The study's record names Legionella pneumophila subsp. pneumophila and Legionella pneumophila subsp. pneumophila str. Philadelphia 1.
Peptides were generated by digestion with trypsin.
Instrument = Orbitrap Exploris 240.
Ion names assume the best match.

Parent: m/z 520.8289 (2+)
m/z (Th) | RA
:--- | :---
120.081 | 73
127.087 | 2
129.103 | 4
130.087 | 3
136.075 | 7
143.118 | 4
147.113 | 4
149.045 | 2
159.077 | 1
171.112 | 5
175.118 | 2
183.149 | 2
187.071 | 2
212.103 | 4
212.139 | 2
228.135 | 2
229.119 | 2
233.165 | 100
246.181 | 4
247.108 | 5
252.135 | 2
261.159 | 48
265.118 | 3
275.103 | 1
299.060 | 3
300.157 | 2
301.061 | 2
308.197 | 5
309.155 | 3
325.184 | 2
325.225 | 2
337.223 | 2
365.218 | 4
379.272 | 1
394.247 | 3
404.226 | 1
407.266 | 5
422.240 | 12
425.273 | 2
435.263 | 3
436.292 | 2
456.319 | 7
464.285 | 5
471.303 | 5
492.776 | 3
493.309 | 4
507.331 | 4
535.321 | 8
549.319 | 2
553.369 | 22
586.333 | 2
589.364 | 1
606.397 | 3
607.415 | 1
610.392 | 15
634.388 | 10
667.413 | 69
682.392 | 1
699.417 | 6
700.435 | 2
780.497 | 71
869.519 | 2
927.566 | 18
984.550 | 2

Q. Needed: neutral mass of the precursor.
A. It is 1039.643 Da, since (m/z − 1.00728) × 2 gives that value.

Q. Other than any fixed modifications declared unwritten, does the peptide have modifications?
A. No modifications to list.

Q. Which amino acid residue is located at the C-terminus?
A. Lysine (K).

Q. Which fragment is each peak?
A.
y1 +K: 147.113
y2 +V: 246.181
y4 +PL: 456.319
y5 +P: 553.369
y6 +G: 610.392
y7 +G: 667.413
y8 +L: 780.497
y9 +F: 927.566
y9 2+: 464.285
b2 +IF: 261.159
b7: 682.392
y1-H2O: 129.103
y1-NH3: 130.087
a2: 233.165
internal LG-CO: 143.118
internal LG: 171.112
internal GGP: 212.103
internal LGG: 228.135
internal GPP: 252.135
internal PPL: 308.197
internal GGPP: 309.155
internal LGGP: 325.184
internal GPPL: 365.218
internal PPLV: 407.266
imm F: 120.081

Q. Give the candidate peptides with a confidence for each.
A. IFLGGPPLVK
Estimated probability: 99%

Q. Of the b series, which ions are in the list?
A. b2 and b7.

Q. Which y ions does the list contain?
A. y1, y2, y4, y5, y6, y7, y8 and y9.